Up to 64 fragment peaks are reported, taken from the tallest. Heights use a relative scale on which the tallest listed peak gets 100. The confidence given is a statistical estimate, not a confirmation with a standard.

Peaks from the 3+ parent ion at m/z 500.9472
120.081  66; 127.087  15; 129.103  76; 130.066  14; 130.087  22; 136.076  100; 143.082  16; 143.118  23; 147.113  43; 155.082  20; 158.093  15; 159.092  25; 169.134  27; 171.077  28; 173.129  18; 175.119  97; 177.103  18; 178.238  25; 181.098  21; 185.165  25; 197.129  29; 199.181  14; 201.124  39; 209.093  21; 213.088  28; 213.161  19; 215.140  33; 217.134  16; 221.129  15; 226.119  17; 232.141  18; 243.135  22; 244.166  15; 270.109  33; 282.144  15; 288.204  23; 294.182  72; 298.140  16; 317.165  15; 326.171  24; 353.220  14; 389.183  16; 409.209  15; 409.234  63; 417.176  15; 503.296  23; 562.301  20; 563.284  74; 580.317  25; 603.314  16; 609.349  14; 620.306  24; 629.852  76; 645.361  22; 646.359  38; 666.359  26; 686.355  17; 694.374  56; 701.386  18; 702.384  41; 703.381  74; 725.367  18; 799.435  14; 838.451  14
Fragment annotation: 175.119 = y1, 181.098 = y3++, 603.314 = y5, 580.317 = y10++, 629.852 = y11++, 694.374 = y12++, 243.135 = b2, 158.093 = y1-NH3, 215.140 = a2, 120.081 = imm(F)
Sequences that fit:
#1 IEVGRFPVLEGQ[Deamidated]R	0.95
Modified residues: deamidation on Q12 | Calculated monoisotopic mass: 1499.8096 Da | Mass error: +6.7 ppm | Explained intensity: 22% | Bond coverage: 6 of 12 | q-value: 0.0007 | Taxon: Homo sapiens | Measured neutral mass: 1499.820 Da

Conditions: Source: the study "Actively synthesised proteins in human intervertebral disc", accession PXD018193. In terms of species, the sample is from Homo sapiens. Conditions of this sample: material: nucleus pulposus; treatment: ex vivo explant culture with heavy arginine and lysine in hypoxia (1% oxygen); time: 7 days; medium: arginine- and lysine-free alpha-MEM with 10% dialysed FBS, Arg6 and Lys4. The protease used was trypsin. Instrument and fragmentation method: Orbitrap Fusion Lumos, HCD.